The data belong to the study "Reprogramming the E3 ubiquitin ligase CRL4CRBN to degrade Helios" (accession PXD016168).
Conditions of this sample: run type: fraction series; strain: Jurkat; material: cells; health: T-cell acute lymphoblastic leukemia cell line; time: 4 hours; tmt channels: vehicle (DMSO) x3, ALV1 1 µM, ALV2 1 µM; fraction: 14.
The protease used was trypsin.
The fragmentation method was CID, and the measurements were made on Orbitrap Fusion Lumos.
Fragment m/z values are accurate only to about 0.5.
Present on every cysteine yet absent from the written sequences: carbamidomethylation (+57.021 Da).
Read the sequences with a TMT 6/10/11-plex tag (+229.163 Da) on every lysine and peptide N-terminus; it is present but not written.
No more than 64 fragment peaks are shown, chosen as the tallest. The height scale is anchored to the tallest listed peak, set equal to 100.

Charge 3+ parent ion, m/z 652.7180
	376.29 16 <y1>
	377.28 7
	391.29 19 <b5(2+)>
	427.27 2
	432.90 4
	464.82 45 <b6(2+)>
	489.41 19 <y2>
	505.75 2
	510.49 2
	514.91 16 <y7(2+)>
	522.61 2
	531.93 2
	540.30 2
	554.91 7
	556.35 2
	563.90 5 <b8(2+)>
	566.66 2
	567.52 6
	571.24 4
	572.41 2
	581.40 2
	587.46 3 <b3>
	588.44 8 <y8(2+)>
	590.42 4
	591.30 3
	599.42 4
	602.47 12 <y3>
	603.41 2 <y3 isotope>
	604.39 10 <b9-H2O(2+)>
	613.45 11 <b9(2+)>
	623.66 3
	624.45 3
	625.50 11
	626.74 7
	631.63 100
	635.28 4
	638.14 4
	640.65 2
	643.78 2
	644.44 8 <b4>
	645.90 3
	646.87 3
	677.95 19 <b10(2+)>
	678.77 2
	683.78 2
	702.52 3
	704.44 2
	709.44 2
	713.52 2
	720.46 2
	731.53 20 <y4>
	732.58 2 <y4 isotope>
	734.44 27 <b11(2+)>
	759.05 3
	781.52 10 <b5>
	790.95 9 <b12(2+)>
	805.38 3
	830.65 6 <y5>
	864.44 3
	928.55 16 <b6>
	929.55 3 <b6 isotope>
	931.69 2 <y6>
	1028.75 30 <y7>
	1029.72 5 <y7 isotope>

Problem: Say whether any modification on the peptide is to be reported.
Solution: Yes. Mods: oxidation on M6.

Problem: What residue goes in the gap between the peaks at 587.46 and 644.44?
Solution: The residue matching the gap of 56.98 is glycine (G), residue mass 57.02.

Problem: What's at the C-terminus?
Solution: K = lysine.

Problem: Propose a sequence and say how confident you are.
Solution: MLLGHM[+15.9949]PTVELLK
Conf.: 99%